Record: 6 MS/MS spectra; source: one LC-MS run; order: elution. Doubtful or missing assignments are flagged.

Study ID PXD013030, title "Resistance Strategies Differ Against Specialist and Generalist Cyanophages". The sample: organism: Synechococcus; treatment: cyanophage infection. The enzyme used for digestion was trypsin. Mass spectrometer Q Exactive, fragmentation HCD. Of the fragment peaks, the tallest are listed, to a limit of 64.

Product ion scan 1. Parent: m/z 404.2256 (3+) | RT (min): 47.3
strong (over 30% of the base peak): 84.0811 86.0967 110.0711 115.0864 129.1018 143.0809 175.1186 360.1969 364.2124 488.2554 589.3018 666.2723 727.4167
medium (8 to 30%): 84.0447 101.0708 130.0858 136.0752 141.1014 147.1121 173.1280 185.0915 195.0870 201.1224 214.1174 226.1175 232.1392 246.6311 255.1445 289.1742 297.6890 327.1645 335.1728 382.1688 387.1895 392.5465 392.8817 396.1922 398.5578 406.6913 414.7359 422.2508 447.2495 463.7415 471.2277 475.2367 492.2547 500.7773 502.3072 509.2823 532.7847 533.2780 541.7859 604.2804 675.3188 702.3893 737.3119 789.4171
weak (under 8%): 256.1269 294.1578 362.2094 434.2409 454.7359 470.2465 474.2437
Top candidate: KVGHSLTQQGR
Estimated probability: 99%
Marked peaks:
ion	m/z
y1	175.1186
y2	232.1392
y3	360.1969
y4	488.2554
y5	589.3018
y6	702.3893
y7	789.4171
y8++	463.7415
y9++	492.2547
y10++	541.7859
b4	422.2508
b5	509.2823
b5++	255.1445
b7++	362.2094
y4-H2O	470.2465
y4-NH3	471.2277
y8-H2O++	454.7359
y10-H2O++	532.7847
y10-NH3++	533.2780
b5-NH3++	246.6311
imm(Q-NH3)	84.0447
imm(K-NH3)	84.0811
imm(L/I)	86.0967
imm(Q)	101.0708
imm(H)	110.0711

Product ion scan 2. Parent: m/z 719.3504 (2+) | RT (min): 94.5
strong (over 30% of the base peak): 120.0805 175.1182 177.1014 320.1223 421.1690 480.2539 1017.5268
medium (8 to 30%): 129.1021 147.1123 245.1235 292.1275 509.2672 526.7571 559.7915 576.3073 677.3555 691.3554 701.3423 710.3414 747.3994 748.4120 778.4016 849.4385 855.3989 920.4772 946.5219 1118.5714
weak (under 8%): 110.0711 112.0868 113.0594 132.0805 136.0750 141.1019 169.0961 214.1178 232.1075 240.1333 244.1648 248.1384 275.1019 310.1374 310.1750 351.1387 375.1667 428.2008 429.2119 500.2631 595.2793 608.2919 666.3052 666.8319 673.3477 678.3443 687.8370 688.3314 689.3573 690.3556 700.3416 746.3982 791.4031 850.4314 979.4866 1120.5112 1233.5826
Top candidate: [Carbamidomethyl]-FDTPAATTGATTAR
Estimated probability: 70%
Marked peaks:
ion	m/z
y1	175.1182
y6	576.3073
y7	677.3555
y8	778.4016
y9	849.4385
y10	920.4772
y11	1017.5268
y11++	509.2672
y12	1118.5714
y12++	559.7915
b2	320.1223
b3	421.1690
y11-H2O++	500.2631
a1	177.1014
a2	292.1275
prec-H2O++	710.3414
internal PA-CO	141.1019
internal PA	169.0961
internal PAA	240.1333
imm(R-NH3)	112.0868
imm(F)	120.0805

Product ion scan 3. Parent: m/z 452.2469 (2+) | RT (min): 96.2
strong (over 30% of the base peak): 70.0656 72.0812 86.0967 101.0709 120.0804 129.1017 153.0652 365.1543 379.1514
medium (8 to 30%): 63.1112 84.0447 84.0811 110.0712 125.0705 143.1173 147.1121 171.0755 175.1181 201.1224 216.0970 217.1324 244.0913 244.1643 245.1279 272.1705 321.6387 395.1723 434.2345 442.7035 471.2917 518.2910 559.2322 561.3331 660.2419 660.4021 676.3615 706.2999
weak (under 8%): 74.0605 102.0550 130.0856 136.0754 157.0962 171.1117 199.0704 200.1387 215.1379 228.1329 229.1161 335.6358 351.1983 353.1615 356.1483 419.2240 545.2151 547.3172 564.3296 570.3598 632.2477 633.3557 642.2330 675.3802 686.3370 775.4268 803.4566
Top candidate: [Carbamidomethyl]-ADVSLSVR
Estimated probability: 55%
Marked peaks:
ion	m/z
y1	175.1181
y5	561.3331
y6	660.4021
y7	775.4268
b2	244.0913
a1	101.0709
a2	216.0970
imm(V)	72.0812
imm(L/I)	86.0967

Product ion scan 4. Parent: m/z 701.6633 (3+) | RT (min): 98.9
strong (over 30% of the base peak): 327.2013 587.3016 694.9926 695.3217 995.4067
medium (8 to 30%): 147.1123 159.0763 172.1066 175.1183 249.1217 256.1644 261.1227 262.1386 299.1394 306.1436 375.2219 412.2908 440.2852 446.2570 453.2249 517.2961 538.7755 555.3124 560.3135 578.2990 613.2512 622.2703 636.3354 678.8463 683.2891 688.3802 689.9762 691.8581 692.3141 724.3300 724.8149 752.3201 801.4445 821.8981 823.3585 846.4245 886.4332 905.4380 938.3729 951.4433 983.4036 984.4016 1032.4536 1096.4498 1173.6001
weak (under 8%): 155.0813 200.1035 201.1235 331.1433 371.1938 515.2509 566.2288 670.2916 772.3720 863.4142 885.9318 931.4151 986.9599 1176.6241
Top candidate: QAMQSELDRHPGDPYASAK as its M+2 isotope
Estimated probability: 85%
Marked peaks:
ion	m/z
y1	147.1123
y6	636.3354
y9	905.4380
y9++	453.2249
y15++	821.8981
y16++	885.9318
y17++	951.4433
y18++	986.9599
b2	200.1035
b3	331.1433
y2-NH3	201.1235
b13-H2O++	724.3300
b13-NH3++	724.8149
a2	172.1066
prec-H2O+++	694.9926
prec-NH3+++	695.3217
y16++ 13C	886.4332

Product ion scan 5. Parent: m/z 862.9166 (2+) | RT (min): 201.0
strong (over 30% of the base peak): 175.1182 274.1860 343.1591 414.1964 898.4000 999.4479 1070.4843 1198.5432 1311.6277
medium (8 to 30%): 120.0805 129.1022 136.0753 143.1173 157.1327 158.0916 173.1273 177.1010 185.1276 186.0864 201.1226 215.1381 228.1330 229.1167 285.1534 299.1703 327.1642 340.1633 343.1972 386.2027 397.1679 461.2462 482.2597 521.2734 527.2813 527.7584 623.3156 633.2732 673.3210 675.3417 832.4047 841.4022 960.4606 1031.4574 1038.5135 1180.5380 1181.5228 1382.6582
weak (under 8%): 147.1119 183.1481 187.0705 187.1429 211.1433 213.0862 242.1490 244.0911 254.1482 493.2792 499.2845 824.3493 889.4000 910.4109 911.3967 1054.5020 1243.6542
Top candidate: DLNAIQATGW[Dioxidation]FSDVR
Estimated probability: 90%
Marked peaks:
ion	m/z
y1	175.1182
y2	274.1860
y5	623.3156
y7	898.4000
y8	999.4479
y9	1070.4843
y10	1198.5432
y11	1311.6277
y12	1382.6582
b2	229.1167
b3	343.1591
b4	414.1964
b5	527.2813
y1-NH3	158.0916
y6-NH3	824.3493
y10-H2O	1180.5380
y10-NH3	1181.5228
b4-NH3	397.1679
a2	201.1226
a4	386.2027
a5	499.2845
internal AI-CO	157.1327
internal AI	185.1276
internal NA	186.0864
internal LN	228.1330
internal IQ	242.1490
internal LNA	299.1703
imm(F)	120.0805

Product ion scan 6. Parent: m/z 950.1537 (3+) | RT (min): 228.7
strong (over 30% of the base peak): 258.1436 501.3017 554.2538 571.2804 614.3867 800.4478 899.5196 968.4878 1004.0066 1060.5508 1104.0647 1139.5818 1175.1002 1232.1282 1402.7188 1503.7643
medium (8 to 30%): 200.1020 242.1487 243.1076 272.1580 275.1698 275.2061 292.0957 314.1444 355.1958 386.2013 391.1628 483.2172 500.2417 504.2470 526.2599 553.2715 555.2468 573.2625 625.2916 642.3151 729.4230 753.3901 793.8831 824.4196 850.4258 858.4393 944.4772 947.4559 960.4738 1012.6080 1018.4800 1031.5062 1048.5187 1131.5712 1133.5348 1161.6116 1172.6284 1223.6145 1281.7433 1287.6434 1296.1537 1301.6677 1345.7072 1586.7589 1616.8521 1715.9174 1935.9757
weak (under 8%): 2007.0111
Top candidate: SGLQNAASIAGM[Dioxidation]VLTTEC[Carbamidomethyl]IVADLPEKK
Estimated probability: 85%
Marked peaks:
ion	m/z
y2	275.2061
y4	501.3017
y5	614.3867
y7	800.4478
y8	899.5196
y9	1012.6080
y10	1172.6284
y11	1301.6677
y12	1402.7188
y13	1503.7643
y14	1616.8521
y15	1715.9174
y17	1935.9757
y17++	968.4878
y18	2007.0111
y18++	1004.0066
y19++	1060.5508
y20++	1104.0647
y21++	1139.5818
y22++	1175.1002
y23++	1232.1282
y24++	1296.1537
b3	258.1436
b4	386.2013
b5	500.2417
b6	571.2804
b7	642.3151
y4-H2O++	242.1487
y23-NH3++	1223.6145
y24-NH3++	1287.6434
b5-NH3	483.2172
b6-H2O	553.2715
b6-NH3	554.2538
b7-NH3	625.2916
b9-H2O	824.4196
prec-NH3+++	944.4772
internal QN	243.1076
internal ASI	272.1580
internal AGM[Dioxidation]	292.0957
internal QNA	314.1444
internal PEK	355.1958
internal AGM[Dioxidation]V	391.1628